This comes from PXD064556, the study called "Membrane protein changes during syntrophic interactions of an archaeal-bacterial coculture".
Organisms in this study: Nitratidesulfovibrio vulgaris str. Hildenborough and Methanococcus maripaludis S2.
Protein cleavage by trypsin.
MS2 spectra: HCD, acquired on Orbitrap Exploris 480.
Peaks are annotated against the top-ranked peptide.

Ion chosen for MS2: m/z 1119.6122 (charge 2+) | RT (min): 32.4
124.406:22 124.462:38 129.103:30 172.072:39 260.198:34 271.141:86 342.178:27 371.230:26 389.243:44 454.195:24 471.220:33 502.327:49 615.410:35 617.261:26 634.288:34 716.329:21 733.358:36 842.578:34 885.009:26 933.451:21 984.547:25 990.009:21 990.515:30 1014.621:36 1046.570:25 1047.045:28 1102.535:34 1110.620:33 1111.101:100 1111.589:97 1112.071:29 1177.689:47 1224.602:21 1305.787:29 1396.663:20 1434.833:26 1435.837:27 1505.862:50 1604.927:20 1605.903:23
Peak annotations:
ion	m/z
precursor-NH3²⁺	1111.101
b(3)	271.141
y(13)	1505.862
y(4)	502.327
y(10)	1177.689
y(3)	389.243
b(2)	172.072
y(9)	1014.621
b(7)	733.358
y(5)	615.410
b(6)	634.288
y(7)	842.578
y(2)	260.198
b(5)	471.220
precursor-H2O²⁺	1110.620
y(1)-H2O	129.103
b(18)²⁺+i	990.515
y(11)	1305.787
y(12)+i	1435.837
b(4)	342.178
y(3)-H2O	371.230
b(6)-NH3	617.261
y(12)	1434.833
y(17)²⁺	984.547
b(19)²⁺	1046.570
b(5)-NH3	454.195
b(9)	933.451
b(18)²⁺	990.009
b(11)	1224.602
b(7)-NH3	716.329
b(13)	1396.663
y(14)	1604.927
Assignment: NGVAEYVAEKYGDKVIIELK [near certain]
Chemical formula: C102H164N24O32
Monoisotopic mass: 2237.1943 Da
Precursor mass error: +6.9 ppm
Intensity explained: 79%
Bonds covered: 16 of 19
Protein: Glutamate synthase domain-containing protein (DVU_0671, Q72EA7)
Residues: 202-221
Observed mass: 2237.210 Da
Stretches of unproven order: N1-G2, G12-D13, K14-V15